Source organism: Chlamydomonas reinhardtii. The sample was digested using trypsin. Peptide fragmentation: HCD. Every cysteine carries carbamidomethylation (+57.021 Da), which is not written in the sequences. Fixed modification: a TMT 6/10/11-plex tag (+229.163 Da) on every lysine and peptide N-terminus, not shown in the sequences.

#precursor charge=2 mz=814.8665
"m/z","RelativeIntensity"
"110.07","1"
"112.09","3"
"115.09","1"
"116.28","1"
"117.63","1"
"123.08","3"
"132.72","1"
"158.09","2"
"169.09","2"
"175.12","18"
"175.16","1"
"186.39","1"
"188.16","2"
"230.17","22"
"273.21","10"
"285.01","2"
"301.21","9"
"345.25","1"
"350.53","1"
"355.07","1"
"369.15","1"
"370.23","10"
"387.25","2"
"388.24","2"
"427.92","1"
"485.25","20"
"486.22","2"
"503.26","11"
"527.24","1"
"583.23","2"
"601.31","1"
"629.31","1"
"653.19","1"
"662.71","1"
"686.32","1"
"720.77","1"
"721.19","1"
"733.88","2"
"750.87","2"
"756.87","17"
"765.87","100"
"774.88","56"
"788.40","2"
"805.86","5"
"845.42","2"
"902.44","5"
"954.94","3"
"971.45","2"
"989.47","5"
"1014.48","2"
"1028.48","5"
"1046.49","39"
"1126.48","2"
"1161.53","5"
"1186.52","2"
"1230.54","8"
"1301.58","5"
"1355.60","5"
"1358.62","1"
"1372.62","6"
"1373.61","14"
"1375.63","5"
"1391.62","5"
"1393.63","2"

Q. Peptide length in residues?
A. Residue count: 17.

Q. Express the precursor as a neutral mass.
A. M = (m/z − 1.00728) × 2 = 1627.718 Da.

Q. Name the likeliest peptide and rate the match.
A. {"AS[+79.9663]DGSGGGGGGAGSGLR": 0.99}

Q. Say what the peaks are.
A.
prec-H3PO4++ 765.87
y14 1046.49
tag ion 230.17
b3-H3PO4 485.25
y1 175.12
b2-H3PO4 370.23
a1 273.21
b1 301.21
y16-H3PO4 1230.54
y12 902.44
y15 1161.53
prec-H2O++ 805.86
y14-H2O 1028.48
y13 989.47
R-NH3 immonium 112.09
b3 583.23
y11 845.42
y1-NH3 158.09
y10 788.40
b14-H3PO4 1186.52
b5-H3PO4 629.31
b6-H3PO4 686.32

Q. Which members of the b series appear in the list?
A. b1 and b3.